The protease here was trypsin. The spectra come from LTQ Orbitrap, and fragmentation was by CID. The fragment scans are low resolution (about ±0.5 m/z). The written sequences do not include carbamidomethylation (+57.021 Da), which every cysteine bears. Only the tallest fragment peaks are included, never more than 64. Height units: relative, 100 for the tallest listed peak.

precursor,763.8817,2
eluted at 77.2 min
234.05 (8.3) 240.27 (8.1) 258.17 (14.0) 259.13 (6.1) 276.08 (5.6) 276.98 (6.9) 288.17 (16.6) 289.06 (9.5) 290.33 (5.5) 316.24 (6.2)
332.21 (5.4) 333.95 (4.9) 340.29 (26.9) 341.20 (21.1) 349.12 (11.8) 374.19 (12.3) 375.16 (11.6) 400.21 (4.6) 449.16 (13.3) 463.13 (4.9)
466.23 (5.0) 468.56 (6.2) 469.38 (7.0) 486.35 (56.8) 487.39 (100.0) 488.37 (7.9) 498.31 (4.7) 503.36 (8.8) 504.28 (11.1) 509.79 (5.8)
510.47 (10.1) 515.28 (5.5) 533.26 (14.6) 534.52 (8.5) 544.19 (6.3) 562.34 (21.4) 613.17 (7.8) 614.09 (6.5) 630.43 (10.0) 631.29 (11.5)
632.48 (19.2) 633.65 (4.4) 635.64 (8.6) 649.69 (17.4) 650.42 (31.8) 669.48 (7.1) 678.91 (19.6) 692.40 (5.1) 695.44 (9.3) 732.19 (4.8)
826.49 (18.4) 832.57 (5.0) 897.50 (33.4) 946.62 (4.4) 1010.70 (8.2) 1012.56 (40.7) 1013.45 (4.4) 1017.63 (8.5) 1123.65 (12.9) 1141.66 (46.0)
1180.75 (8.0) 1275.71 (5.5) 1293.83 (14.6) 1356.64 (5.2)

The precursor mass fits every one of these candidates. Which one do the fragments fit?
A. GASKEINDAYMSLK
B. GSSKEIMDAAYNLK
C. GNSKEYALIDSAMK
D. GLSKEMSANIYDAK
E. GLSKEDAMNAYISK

Answer: E
Count of matched b and y ions: 1 for A, 3 for B, 4 for C, 7 for D and 19 for E.

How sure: almost certain, 99%
Peak labels: 240.27: b3-H2O, 258.17: b3, 487.39: a5, 498.31: b5-NH3, 510.47: y4, 515.28: b5, 562.34: y10-H2O++, 630.43: b6, 635.64: y11++, 678.91: y12++, 695.44: y6, 826.49: y7, 832.57: b8, 897.50: y8, 946.62: b9, 1012.56: y9, 1013.45: y9 iso1, 1017.63: b10, 1123.65: y10-H2O, 1141.66: y10, 1180.75: b11, 1275.71: b12-H2O, 1293.83: b12, 1356.64: y12